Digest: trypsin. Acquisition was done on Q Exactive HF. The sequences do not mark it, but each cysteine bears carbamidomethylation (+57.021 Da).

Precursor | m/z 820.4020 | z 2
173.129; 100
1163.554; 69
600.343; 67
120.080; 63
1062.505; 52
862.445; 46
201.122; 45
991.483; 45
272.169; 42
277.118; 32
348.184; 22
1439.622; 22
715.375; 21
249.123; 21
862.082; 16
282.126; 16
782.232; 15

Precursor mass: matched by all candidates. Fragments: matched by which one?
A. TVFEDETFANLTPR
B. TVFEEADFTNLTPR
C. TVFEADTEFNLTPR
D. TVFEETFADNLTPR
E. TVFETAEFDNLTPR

Answer: E

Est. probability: 99%
Annotated peaks: 120.080 -> imm. F, 173.129 -> a2, 201.122 -> b2, 249.123 -> int FE-CO, 272.169 -> y2, 277.118 -> int FE, 348.184 -> b3, 600.343 -> y5, 715.375 -> y6, 862.445 -> y7, 991.483 -> y8, 1062.505 -> y9, 1163.554 -> y10